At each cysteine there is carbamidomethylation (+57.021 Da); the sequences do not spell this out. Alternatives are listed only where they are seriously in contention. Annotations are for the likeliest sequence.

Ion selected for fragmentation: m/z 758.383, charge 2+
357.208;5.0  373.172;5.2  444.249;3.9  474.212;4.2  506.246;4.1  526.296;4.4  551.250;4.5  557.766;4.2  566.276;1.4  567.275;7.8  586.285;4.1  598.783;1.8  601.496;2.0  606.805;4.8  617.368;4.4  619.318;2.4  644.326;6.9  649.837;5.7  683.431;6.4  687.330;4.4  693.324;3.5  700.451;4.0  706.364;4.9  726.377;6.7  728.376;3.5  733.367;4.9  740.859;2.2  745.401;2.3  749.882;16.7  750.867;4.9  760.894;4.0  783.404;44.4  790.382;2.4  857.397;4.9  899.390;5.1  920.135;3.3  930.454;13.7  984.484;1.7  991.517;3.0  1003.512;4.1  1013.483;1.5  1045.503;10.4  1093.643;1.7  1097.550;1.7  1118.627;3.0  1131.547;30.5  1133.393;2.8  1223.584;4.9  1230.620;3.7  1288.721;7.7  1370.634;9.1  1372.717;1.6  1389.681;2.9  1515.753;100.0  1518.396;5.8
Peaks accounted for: 1515.753 p+; 783.404 y7+; 1131.547 y10+; 930.454 y8+; 644.326 y12++; 726.377 y6+; 1223.584 b12-NH3+; 606.805 y11-H2O++; 526.296 y4+; 557.766 y10-NH3++; 586.285 b6+; 1230.620 y11+; 790.382 b8+; 566.276 y10++
Assignment: DIGVSNFGEAHLEK (prob. 0.99)
Mods: none | Calculated monoisotopic mass: 1514.7365 Da | Cleavages seen: 7 of 13 | Neutral mass: 1514.751 Da

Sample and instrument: The biological material was derived from Phytophthora nicotianae. Sample conditions: material: zoospore flagella membrane fraction; time: zoospore stage; medium: V8 liquid medium, then 2% water agar for 7 days, zoospores released in water; extract: membrane-enriched (Mem-PER), SDS-PAGE gel band in-gel tryptic digest. The protease used was trypsin. The instrument in this experiment was timsTOF Pro.